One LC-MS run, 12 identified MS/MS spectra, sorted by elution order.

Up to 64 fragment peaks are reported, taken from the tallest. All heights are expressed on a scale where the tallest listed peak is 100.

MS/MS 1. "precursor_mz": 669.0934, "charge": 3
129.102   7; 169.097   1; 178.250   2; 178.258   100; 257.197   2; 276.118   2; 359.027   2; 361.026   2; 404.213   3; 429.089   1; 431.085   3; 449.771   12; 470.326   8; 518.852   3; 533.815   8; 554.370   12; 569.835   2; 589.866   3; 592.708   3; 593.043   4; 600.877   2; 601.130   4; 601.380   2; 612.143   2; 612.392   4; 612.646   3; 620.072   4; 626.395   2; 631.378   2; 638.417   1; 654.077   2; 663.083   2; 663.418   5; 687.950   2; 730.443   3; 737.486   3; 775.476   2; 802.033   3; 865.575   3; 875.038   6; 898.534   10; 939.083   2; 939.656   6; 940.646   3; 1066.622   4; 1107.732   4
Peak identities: {"449.771": "y8(2+)", "554.370": "b11(2+)", "898.534": "y8", "470.326": "b9(2+)", "533.815": "y10(2+)", "129.102": "b2(2+)", "875.038": "y17(2+)", "663.418": "precursor-NH3(3+)", "1066.622": "y10", "1107.732": "b11", "865.575": "b17(2+)", "737.486": "b15(2+)", "518.852": "b10(2+)", "730.443": "y6", "404.213": "y3", "626.395": "y18(3+)", "257.197": "b2", "276.118": "y2", "687.950": "b14(2+)", "631.378": "y5", "663.083": "precursor-H2O(3+)", "939.083": "y18(2+)", "775.476": "y15(2+)", "169.097": "internal-AP", "638.417": "b13(2+)"}
Best hit: KKAKGKKVAPAPAVVKKQE
Posterior probability: 99%
Other contenders: none found
Elemental formula: C91H165N27O23
Precursor error: +0.6 ppm
Cleavages seen: 11 of 18

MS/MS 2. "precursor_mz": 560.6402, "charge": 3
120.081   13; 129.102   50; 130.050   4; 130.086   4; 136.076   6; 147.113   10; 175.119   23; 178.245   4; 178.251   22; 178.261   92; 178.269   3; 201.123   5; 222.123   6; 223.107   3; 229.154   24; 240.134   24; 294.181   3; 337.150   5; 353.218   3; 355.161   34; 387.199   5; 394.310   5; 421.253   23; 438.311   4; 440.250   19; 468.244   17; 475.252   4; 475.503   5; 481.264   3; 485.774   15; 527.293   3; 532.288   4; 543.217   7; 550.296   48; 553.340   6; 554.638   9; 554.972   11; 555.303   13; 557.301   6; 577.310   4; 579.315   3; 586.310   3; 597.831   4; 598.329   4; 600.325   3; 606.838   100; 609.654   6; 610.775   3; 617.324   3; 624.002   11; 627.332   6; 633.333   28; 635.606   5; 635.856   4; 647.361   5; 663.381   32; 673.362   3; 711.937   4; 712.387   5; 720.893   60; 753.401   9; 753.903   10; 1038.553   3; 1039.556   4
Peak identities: {"606.838": "y10(2+)", "720.893": "y12(2+)", "550.296": "y9(2+)", "355.161": "b3", "663.381": "y11(2+)", "240.134": "b2", "175.119": "y1", "421.253": "y7(2+)", "440.250": "a4", "468.244": "b4", "485.774": "y8(2+)", "555.303": "precursor-H2O(3+) 13C2", "554.972": "precursor-H2O(3+) 13C", "753.903": "b13(2+) 13C", "554.638": "precursor-H2O(3+)", "753.401": "b13(2+)", "222.123": "b2-H2O", "557.301": "y5", "337.150": "b3-H2O", "387.199": "y3", "647.361": "b11(2+)", "598.329": "y10-NH3(2+)", "597.831": "b10(2+)", "475.252": "b8-H2O(2+)", "223.107": "b2-NH3"}
Best hit: [-17.0265]-QKDILEEKRAVPDR
Posterior probability: 99%
Other contenders: none found
Elemental formula: C72H122N22O24
Precursor error: -0.9 ppm
Cleavages seen: 10 of 13

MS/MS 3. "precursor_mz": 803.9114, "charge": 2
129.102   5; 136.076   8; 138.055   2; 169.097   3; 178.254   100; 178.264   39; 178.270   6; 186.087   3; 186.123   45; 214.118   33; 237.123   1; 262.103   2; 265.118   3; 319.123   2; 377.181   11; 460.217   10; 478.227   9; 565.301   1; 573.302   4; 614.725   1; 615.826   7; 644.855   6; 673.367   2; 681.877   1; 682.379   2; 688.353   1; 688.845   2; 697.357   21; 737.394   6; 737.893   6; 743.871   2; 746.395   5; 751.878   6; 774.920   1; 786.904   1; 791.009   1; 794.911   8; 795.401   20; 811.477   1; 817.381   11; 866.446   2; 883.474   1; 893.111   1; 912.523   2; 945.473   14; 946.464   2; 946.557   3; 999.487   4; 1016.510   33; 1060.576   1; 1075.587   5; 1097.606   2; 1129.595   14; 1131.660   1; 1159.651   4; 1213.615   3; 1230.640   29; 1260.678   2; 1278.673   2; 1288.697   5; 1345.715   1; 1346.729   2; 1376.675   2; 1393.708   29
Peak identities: {"186.123": "a2", "1016.510": "y9", "214.118": "b2", "1393.708": "y12", "1230.640": "y11", "697.357": "y12(2+)", "795.401": "precursor-NH3(2+)", "945.473": "y8", "1129.595": "y10", "377.181": "b3", "817.381": "y7", "460.217": "b4-H2O", "478.227": "b4", "794.911": "precursor-H2O(2+)", "136.076": "imm. Y", "615.826": "y11(2+)", "737.893": "y13-H2O(2+)", "737.394": "b13(2+)", "644.855": "b11(2+)", "1288.697": "b11", "573.302": "b5-H2O", "1159.651": "b10", "999.487": "y9-NH3", "1213.615": "y11-NH3", "186.087": "internal-GQ", "265.118": "internal-YT", "688.845": "y12-NH3(2+)", "262.103": "y2", "319.123": "y3", "1376.675": "y12-NH3", "673.367": "b12(2+)", "1346.729": "b12 13C", "1131.660": "a10", "1345.715": "b12", "688.353": "y12-H2O(2+)", "237.123": "internal-YT-CO", "565.301": "y10(2+)", "1060.576": "b9"}
Best hit: NVYTIAKRNVEGQD
Posterior probability: 99%
Other contenders: none found
Elemental formula: C68H111N21O24
Precursor error: -1.8 ppm
Cleavages seen: 11 of 13

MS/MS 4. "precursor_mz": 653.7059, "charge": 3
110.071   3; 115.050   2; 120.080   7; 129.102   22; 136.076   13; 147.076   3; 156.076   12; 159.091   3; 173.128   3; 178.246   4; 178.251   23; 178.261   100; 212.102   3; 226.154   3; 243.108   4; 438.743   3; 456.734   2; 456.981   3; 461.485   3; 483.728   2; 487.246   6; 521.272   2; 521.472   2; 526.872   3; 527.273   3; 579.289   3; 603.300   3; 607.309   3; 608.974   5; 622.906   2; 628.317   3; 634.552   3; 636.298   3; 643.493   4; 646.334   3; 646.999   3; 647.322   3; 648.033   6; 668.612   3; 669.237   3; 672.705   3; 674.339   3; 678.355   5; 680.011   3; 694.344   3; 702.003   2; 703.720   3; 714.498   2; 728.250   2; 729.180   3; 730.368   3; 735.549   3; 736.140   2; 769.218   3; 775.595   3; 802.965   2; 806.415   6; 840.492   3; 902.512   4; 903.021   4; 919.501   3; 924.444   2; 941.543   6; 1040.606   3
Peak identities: {"156.076": "y1", "648.033": "precursor-NH3(3+)", "806.415": "b8", "941.543": "y8", "678.355": "b7", "903.021": "b17(2+) 13C", "243.108": "y2", "902.512": "b17(2+)", "110.071": "imm. H", "919.501": "b9", "579.289": "b6", "1040.606": "y9", "840.492": "y7", "802.965": "y15-H2O(2+)"}
Best hit: [-17.0265]-QPKGGQVQIVTKKIDLSH
Posterior probability: 90%
Other contenders: none found
Elemental formula: C87H147N25O26
Precursor error: +0.5 ppm
Cleavages seen: 8 of 17

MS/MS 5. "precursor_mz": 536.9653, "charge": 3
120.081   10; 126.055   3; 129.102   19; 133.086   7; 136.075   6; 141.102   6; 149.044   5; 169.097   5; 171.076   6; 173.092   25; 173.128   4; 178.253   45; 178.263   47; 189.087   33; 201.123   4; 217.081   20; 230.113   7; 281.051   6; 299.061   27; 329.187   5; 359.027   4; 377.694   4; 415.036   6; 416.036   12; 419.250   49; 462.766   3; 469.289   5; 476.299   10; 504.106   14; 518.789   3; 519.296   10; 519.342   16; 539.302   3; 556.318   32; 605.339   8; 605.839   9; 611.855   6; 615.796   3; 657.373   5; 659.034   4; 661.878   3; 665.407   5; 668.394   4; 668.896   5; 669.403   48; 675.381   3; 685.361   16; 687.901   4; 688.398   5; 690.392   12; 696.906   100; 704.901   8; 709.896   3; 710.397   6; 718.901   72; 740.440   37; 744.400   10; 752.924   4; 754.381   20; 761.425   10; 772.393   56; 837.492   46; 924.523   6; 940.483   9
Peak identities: {"696.906": "y15(2+)", "718.901": "b15(2+)", "772.393": "b8", "419.250": "y9(2+)", "669.403": "y7", "837.492": "y9", "740.440": "y8", "189.087": "a2", "556.318": "y6", "173.092": "y2", "217.081": "b2", "754.381": "b8-H2O", "685.361": "b7", "690.392": "b14(2+)", "761.425": "y16(2+)", "744.400": "a8", "940.483": "b10", "605.839": "b12(2+) 13C", "605.339": "b12(2+)", "230.113": "y3", "924.523": "y10", "611.855": "y13(2+)", "141.102": "internal-PA-CO", "688.398": "y15-NH3(2+)", "668.896": "y14(2+) 13C", "169.097": "internal-PA", "687.901": "y15-H2O(2+)", "668.394": "y14(2+)", "377.694": "b8-H2O(2+)", "709.896": "b15-H2O(2+)", "661.878": "b13(2+)", "462.766": "y10(2+)"}
Best hit: SEGLRAASPALRLGGPG
Posterior probability: 99%
Other contenders: none found
Elemental formula: C68H117N23O22
Precursor error: -0.2 ppm
Cleavages seen: 13 of 16

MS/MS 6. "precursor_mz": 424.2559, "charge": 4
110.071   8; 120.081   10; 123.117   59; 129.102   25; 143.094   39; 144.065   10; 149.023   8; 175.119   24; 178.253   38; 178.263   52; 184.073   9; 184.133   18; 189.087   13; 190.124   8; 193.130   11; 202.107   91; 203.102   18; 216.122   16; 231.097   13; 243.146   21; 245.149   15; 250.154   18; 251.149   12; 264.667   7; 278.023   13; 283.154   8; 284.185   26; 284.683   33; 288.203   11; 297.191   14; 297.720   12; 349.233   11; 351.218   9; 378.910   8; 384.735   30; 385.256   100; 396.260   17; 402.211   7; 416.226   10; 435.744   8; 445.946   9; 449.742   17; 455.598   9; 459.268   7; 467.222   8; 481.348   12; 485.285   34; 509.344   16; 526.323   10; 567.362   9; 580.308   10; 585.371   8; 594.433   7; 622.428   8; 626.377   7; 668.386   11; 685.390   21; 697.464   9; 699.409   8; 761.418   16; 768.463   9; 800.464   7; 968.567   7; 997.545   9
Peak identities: {"203.102": "a2", "449.742": "b8(2+)", "761.418": "b7", "231.097": "b2", "349.233": "y7(2+)", "120.081": "imm. F", "997.545": "b9", "697.464": "y7", "110.071": "imm. H"}
Best hit: TEAKAFLHVPAKVIIG
Posterior probability: 90%
Other contenders: none found
Elemental formula: C80H132N20O20
Precursor error: +1.1 ppm
Cleavages seen: 4 of 15
Apparently also in the isolation window: DTIHIWKTNSLPLR (4+, m/z 424.24): y1 175.119, y2 288.203, y3 385.256, b4 467.222, b5 580.308, y5 585.371, y6 699.409, y7 800.464

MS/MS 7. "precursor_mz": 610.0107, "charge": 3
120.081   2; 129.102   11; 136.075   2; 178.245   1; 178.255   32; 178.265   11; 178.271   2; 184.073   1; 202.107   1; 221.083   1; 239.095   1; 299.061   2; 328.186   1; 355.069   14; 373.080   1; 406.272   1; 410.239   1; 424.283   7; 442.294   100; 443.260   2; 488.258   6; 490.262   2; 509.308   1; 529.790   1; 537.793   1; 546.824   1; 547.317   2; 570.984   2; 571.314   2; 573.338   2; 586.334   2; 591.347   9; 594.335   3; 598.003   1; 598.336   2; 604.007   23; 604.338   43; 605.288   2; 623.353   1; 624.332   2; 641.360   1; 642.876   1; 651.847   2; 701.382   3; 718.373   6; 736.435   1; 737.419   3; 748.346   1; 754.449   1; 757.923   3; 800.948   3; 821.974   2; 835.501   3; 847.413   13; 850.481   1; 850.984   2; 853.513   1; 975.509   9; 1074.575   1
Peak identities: {"604.338": "precursor-NH3(3+)", "604.007": "precursor-H2O(3+)", "847.413": "y7", "975.509": "y8", "488.258": "y8(2+)", "718.373": "y6", "757.923": "y13(2+)", "594.335": "y10(2+)", "835.501": "b8-H2O", "701.382": "y12(2+)", "737.419": "b7-NH3", "624.332": "b6-NH3", "605.288": "y5", "821.974": "y14(2+)", "850.984": "y15(2+) 13C", "651.847": "y11(2+)", "547.317": "b10-NH3(2+)", "490.262": "y4", "509.308": "b5-NH3", "410.239": "b4-NH3", "623.353": "b6-H2O", "754.449": "b7", "1074.575": "y9", "850.481": "y15(2+)", "537.793": "y9(2+)", "853.513": "b8", "641.360": "b6", "328.186": "internal-IVD", "736.435": "b7-H2O", "546.824": "b10-H2O(2+)"}
Best hit: QGKIVDLVKELDRDTV
Posterior probability: 99%
Other contenders: none found
Elemental formula: C79H138N22O27
Precursor error: +0.1 ppm
Cleavages seen: 12 of 15

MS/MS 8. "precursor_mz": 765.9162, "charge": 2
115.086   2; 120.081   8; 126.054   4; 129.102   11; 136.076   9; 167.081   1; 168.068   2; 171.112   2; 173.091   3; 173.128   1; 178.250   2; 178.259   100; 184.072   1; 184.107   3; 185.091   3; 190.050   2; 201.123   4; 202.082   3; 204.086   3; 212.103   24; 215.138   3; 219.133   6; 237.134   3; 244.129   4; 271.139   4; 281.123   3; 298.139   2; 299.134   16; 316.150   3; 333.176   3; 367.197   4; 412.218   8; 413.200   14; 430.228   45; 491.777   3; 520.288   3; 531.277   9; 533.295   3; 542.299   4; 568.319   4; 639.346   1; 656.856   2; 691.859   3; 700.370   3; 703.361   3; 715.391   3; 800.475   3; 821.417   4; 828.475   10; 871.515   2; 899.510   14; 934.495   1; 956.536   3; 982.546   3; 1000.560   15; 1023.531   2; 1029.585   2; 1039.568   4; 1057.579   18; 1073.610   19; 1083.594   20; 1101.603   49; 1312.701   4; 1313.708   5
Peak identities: {"1101.603": "b10", "430.228": "y4", "212.103": "internal-PN", "1083.594": "b10-H2O", "1073.610": "a10", "299.134": "b3", "1000.560": "b9", "899.510": "b8", "413.200": "y4-NH3", "828.475": "b7", "531.277": "y5", "412.218": "b4", "120.081": "imm. F", "219.133": "y2", "1313.708": "b12 13C", "542.299": "b10-H2O(2+)", "201.123": "y2-H2O", "271.139": "a3", "1312.701": "b12", "568.319": "b5", "281.123": "b3-H2O", "184.107": "internal-PN-CO", "700.370": "b13(2+)", "800.475": "a7", "982.546": "b9-H2O", "202.082": "internal-SN", "703.361": "y7", "333.176": "y3", "185.091": "b2", "715.391": "b6", "691.859": "b13-NH3(2+)", "173.091": "internal-AT", "316.150": "y3-NH3", "491.777": "b9-H2O(2+)", "871.515": "a8", "656.856": "b12(2+)", "167.081": "b2-H2O", "184.072": "internal-SN-H2O"}
Best hit: PSNLRFLATTPNSL
Posterior probability: 99%
Other contenders: none found
Elemental formula: C68H111N19O21
Precursor error: -1.5 ppm
Cleavages seen: 12 of 13

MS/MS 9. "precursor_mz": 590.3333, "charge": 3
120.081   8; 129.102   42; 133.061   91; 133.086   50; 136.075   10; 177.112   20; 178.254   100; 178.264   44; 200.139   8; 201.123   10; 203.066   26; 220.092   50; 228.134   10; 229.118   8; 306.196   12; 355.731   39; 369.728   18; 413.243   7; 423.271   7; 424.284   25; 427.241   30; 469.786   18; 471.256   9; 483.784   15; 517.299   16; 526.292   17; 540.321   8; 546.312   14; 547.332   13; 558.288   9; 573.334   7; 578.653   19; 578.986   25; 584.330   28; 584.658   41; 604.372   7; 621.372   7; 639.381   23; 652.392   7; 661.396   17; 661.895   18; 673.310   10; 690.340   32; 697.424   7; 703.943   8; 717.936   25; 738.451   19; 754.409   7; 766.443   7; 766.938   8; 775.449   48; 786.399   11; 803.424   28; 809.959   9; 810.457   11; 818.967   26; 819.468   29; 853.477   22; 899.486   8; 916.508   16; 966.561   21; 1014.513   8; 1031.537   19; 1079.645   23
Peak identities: {"133.061": "y1", "220.092": "y2", "775.449": "b14(2+)", "584.658": "precursor-NH3(3+)", "690.340": "y6", "427.241": "b8(2+)", "819.468": "b15(2+) 13C", "803.424": "y7", "584.330": "precursor-H2O(3+)", "203.066": "y2-NH3", "818.967": "b15(2+)", "717.936": "b13(2+)", "639.381": "b6", "1079.645": "b10", "853.477": "b8", "966.561": "b9", "738.451": "b7", "1031.537": "y9", "661.895": "b12(2+) 13C", "369.728": "b7(2+)", "661.396": "b12(2+)", "526.292": "b5", "916.508": "y8", "483.784": "b9(2+)", "810.457": "b15-NH3(2+)", "786.399": "y7-NH3", "201.123": "internal-DL-CO", "673.310": "y6-NH3", "228.134": "internal-NL", "471.256": "internal-KNLD", "809.959": "b15-H2O(2+)", "1014.513": "y9-NH3", "766.938": "b14-NH3(2+)", "899.486": "y8-NH3", "229.118": "internal-DL", "200.139": "internal-NL-CO", "540.321": "b10(2+)", "604.372": "b11(2+)", "621.372": "b6-H2O", "652.392": "b12-H2O(2+)", "766.443": "b14-H2O(2+)"}
Best hit: [-17.0265]-QTKGKIVDLLKNLDSN
Posterior probability: 99%
Other contenders: none found
Elemental formula: C77H133N21O26
Precursor error: +2.8 ppm
Cleavages seen: 11 of 15

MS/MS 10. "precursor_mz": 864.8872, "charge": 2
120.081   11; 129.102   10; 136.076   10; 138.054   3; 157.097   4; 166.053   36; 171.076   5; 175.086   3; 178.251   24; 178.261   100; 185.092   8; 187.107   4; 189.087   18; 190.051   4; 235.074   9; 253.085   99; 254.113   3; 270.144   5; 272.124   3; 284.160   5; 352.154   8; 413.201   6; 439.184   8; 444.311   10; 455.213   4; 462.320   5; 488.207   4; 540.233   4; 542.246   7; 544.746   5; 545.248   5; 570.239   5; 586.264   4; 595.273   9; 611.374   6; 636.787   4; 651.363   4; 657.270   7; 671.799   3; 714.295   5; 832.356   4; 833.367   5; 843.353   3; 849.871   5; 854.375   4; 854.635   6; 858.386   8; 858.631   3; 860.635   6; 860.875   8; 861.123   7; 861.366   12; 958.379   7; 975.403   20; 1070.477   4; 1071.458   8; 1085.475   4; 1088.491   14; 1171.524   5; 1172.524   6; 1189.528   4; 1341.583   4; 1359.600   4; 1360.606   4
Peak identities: {"253.085": "y2", "166.053": "y1", "975.403": "b9", "189.087": "y2-CH4SO", "1088.491": "b10", "861.366": "b8", "120.081": "imm. F", "235.074": "y2-H2O", "185.092": "b2", "439.184": "y4", "1071.458": "b10-NH3", "352.154": "y3", "657.270": "b6", "958.379": "b9-NH3", "542.246": "b5", "1172.524": "b11-H2O 13C", "413.201": "b4", "284.160": "b3", "1171.524": "b11-H2O", "833.367": "a8", "570.239": "internal-PVEED", "714.295": "b7", "157.097": "a2", "540.233": "y5", "1360.606": "b13-H2O 13C", "187.107": "internal-SV", "1070.477": "b10-H2O", "455.213": "internal-PVEE", "1359.600": "b13-H2O", "1189.528": "b11", "843.353": "b8-H2O"}
Best hit: SPVEEDGFNLTTSVSM[+15.9949]
Posterior probability: 99%
Other contenders: none found
Elemental formula: C72H113N17O30S
Precursor error: +2.2 ppm
Cleavages seen: 14 of 15

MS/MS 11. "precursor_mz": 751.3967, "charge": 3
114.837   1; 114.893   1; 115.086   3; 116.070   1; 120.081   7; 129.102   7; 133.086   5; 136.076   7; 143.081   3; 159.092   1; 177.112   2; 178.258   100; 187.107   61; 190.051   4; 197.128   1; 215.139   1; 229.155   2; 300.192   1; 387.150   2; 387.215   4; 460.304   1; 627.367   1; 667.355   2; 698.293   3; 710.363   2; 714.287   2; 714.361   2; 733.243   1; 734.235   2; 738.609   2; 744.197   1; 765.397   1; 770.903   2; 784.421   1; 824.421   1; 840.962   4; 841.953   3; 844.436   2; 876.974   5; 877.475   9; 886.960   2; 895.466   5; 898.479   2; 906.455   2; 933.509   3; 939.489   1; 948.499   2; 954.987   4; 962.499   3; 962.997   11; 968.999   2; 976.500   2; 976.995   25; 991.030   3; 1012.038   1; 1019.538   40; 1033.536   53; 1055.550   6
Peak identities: {"187.107": "y2", "1033.536": "b18(2+)", "976.995": "b17(2+)", "877.475": "y15(2+) 13C", "136.076": "imm. Y", "1055.550": "y18(2+)", "895.466": "b16(2+)", "876.974": "y15(2+)", "143.081": "b2", "115.086": "a2", "933.509": "y16(2+)", "991.030": "y17(2+)", "387.150": "b4", "197.128": "internal-IT-H2O", "300.192": "y3", "215.139": "internal-IT"}
Best hit: AAEDIAYQLSRSRNITYLPA
Posterior probability: 90%
Other contenders: none found
Elemental formula: C99H158N28O32
Precursor error: +3.8 ppm
Cleavages seen: 7 of 19

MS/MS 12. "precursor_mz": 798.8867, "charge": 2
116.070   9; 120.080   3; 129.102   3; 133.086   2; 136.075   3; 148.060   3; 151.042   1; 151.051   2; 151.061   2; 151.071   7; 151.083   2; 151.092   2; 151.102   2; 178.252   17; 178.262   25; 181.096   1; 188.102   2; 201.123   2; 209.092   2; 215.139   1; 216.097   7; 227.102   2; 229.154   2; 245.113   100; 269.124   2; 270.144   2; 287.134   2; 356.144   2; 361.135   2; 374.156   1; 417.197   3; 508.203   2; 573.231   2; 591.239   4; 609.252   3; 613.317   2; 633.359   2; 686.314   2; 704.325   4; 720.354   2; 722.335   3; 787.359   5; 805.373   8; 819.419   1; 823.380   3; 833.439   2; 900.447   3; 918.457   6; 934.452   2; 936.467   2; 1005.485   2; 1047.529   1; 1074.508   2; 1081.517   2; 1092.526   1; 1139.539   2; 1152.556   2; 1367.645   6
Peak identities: {"245.113": "y2", "805.373": "b8-H2O", "918.457": "b9-H2O", "704.325": "b7-H2O", "591.239": "b6-H2O", "148.060": "y1", "823.380": "b8", "120.080": "imm. F", "722.335": "b7", "609.252": "b6", "417.197": "internal-SSLE", "227.102": "y2-H2O", "356.144": "y3-H2O", "1005.485": "b10-H2O", "361.135": "b4", "201.123": "internal-IS", "936.467": "b9", "508.203": "b5", "1092.526": "b11-H2O", "215.139": "internal-TL", "374.156": "y3"}
Best hit: SGTDFTLTISSLEPE
Posterior probability: 99%
Other contenders: none found
Elemental formula: C69H109N15O28
Precursor error: +1.4 ppm
Cleavages seen: 9 of 14

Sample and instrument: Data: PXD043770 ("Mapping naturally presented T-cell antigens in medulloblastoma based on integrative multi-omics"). Sample origin: Homo sapiens. Experimental condition: material: brain tumor tissue; clinical group: medulloblastoma; extract: HLA class II immunoprecipitation (Tü39 and L243). Undigested sample; no protease applied. The measurements used Orbitrap Fusion Lumos as the mass spectrometer and HCD for fragmentation.